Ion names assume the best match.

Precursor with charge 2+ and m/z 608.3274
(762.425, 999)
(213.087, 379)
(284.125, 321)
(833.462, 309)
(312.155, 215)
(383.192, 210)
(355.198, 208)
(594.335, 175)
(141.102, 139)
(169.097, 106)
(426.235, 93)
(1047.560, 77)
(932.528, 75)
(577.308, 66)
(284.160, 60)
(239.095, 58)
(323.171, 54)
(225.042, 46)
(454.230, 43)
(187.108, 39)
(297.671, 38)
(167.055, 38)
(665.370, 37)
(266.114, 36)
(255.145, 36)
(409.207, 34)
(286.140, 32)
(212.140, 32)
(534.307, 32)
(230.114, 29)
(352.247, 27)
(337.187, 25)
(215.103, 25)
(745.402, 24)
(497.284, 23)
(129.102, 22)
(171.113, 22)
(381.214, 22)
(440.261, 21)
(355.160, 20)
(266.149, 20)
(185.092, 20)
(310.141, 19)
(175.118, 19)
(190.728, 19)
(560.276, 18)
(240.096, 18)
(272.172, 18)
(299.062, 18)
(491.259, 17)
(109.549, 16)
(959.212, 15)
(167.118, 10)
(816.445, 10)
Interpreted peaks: a2 141.102, b2 169.097, int(VA) 171.113, y1 175.118, int(PD-CO) 185.092, int(DV-CO) 187.108, int(PD) 213.087, int(DV) 215.103, y2-NH3 255.145, b3-H2O 266.114, int(PAP) 266.149, y2 272.172, b3 284.125, int(DVA) 286.140, y6++ 297.671, int(PDV) 312.155, int(PAPG) 323.171, int(APAP) 337.187, a4 355.198, b4 383.192, a5 426.235, y4 440.261, b5 454.230, int(PAPGPA) 491.259, y5 497.284, y6-NH3 577.308, y6 594.335, y7 665.370, y8-NH3 745.402, y8 762.425, y9-NH3 816.445, y9 833.462, y10 932.528, y11 1047.560
Likeliest peptide: APDVAPAPGPAPR
P(correct): 99%
Alternative assignments: none
Modifications: none; Formula: C54H86N16O16; Calculated monoisotopic mass: 1214.6408 Da; Precursor mass error: -0.4 ppm; Intensity explained: 88%; Cleavages seen: 10 of 12; From protein: Voltage-gated hydrogen channel 1 (HVCN1, Q96D96); Taxon: Homo sapiens; Neutral mass: 1214.640 Da; Order taken from the database: A1-P2, P10-A11

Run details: The sample is from Homo sapiens. Fragmentation | HCD.